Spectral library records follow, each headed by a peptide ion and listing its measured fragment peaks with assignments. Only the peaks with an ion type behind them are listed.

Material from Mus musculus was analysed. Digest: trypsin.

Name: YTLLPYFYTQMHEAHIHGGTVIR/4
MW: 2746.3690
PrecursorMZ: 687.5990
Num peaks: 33
104.053 28 imm M
110.071 24 imm H
120.081 37 imm F
136.076 100 imm Y
175.119 35 y1
187.144 14 TL-28 internal
201.123 17 TV internal
215.139 20 TL internal
233.128 68 PY-28 internal
237.123 36 a2
247.107 57 b2-18
261.123 59 PY internal
265.118 33 b2
360.192 79 b3-18
370.213 20 y7^2
378.202 20 b3
408.190 21 PYF internal
602.363 27 y6
663.855 16 y12^2
664.362 17 y12^2+i
666.329 14 y17^3
729.377 18 y13^2
739.422 46 y7
753.036 38 y19^3
793.404 15 y14^2
843.929 34 y15^2
852.510 16 y8
925.458 36 y16^2
989.565 16 y9
998.995 50 y17^2
1060.595 15 y10
1080.522 22 y18^2
1129.053 16 y19^2
Probability: 99%

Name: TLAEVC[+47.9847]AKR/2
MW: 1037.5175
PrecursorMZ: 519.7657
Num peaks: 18
102.055 3 imm E
112.087 3 imm R-17
158.092 4 y1-17
173.092 5 AE-28 internal
175.119 44 y1
187.144 100 a2
201.087 8 AE internal
215.139 31 b2
286.175 7 b3
303.214 46 y2
312.659 3 y5^2
374.252 21 y3
415.219 3 b4
525.245 26 y4
624.314 23 y5
735.342 6 y6-18
753.353 7 y6
824.392 36 y7
Probability: 90%

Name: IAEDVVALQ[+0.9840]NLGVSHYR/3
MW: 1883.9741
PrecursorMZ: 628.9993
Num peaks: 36
102.055 12 imm E
110.072 36 imm H
136.076 100 imm Y
143.118 15 VA-28 internal
157.133 59 a2
171.113 14 VA internal
175.120 24 y1
185.128 57 b2
187.107 12 VS internal
199.143 7 VV internal
201.087 10 AE internal
215.103 10 DV internal
228.133 9 NL internal
243.133 8 LQ[+0.9840] internal
245.076 21 ED internal
314.171 20 b3
316.114 31 AED internal
338.180 12 y2
344.145 20 EDV internal
385.207 9 DVVA internal
415.180 19 AEDV internal
429.197 10 b4
475.240 10 y3
528.265 8 b5
562.273 38 y4
594.310 8 y10^2
661.347 9 y5
679.364 9 y12^2
679.868 10 y12^2+i
718.362 75 y6
831.451 17 y7
945.487 32 y8
1074.529 44 y9
1187.616 29 y10
1258.650 35 y11
1357.718 9 y12
Probability: 95%